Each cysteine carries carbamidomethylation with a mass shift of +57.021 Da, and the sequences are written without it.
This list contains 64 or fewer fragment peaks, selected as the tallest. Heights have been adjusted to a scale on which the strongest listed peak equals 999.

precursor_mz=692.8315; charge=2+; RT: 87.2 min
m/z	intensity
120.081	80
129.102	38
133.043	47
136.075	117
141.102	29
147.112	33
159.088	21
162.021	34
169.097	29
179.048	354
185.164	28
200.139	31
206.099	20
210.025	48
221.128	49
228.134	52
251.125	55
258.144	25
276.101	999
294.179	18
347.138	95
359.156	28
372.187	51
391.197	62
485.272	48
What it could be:
1) SGLNIYNLYAPC (0.99)
PTMs: only the fixed ones; Share of listed intensity explained: 81%; Bonds covered: 6 of 11; Protein match: Lysosomal protective protein (Ctsa, P16675); Position in protein: 265-276; Organism: Mus musculus; Peptide ends: one end was not made by the enzyme; Order taken from the database: S1-L3, Y6-Y9
Fragment assignments: 133.04 (imm(C(cam))); 136.08 (imm(Y)); 141.10 (internal AP-CO); 169.10 (internal AP); 179.05 (y1); 200.14 (internal LN-CO); 228.13 (internal LN); 258.14 (b3); 276.10 (y2); 347.14 (y3); 372.19 (b4); 391.20 (internal NIY); 485.27 (b5)

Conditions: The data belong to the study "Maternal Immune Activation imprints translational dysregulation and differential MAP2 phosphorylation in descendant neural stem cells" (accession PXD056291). Species of origin: Mus musculus. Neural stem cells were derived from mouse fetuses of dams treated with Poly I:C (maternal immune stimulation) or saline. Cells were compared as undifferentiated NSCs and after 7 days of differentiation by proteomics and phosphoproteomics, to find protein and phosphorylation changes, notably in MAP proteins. Urea lysis, DTT/IAM, trypsin bead digestion, desalting and TiO2 phosphopeptide enrichment on AssayMAP Bravo; nanoLC (90 min gradient) on Q Exactive Plus, data-dependent HCD. Recorded for this sample: material: neural stem cell line from fetal forebrain. Digestion of the proteins employed trypsin.